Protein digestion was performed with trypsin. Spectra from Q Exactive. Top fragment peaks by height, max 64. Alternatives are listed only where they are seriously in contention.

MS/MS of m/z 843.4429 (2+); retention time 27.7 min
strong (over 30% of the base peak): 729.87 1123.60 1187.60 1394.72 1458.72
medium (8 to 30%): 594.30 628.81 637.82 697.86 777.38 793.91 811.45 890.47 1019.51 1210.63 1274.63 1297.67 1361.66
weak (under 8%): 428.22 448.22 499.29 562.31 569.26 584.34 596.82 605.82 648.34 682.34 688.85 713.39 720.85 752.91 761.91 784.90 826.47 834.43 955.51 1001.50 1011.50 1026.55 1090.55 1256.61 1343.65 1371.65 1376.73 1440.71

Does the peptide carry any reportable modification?
Yes. Modification list: oxidation on M13.

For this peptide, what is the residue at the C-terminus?
K (lysine).

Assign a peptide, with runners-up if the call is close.
VKPSSPAELESLM(+15.99)GPK
Probability correct: 0.99
Not ruled out: none close

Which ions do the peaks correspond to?
448.22 -> y4, 562.31 -> y11-CH4SO 2+, 569.26 -> internal PSSPAE, 584.34 -> y6-CH4SO, 594.30 -> y11 2+, 605.82 -> y12-CH4SO 2+, 628.81 -> y12-H2O 2+, 637.82 -> y12 2+, 648.34 -> y6, 697.86 -> y14-CH4SO 2+, 713.39 -> y7-CH4SO, 720.85 -> y14-H2O 2+, 729.87 -> y14 2+, 761.91 -> y15-CH4SO 2+, 777.38 -> y7, 784.90 -> y15-H2O 2+, 793.91 -> y15 2+, 811.45 -> precursor-CH4SO 2+, 826.47 -> y8-CH4SO, 834.43 -> precursor-H2O 2+, 890.47 -> y8, 955.51 -> y9-CH4SO, 1001.50 -> y9-H2O, 1019.51 -> y9, 1026.55 -> y10-CH4SO, 1090.55 -> y10, 1123.60 -> y11-CH4SO, 1187.60 -> y11, 1210.63 -> y12-CH4SO, 1274.63 -> y12, 1297.67 -> y13-CH4SO, 1343.65 -> y13-H2O, 1361.66 -> y13, 1394.72 -> y14-CH4SO, 1440.71 -> y14-H2O, 1458.72 -> y14

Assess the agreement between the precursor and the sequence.
+0.4 ppm, based on a calculated m/z of 843.4426.

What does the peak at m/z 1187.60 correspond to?
Ion: y11. m/z: 1187.60. Corresponds to the last 11 residues (PAELESLMGPK), charge 1+.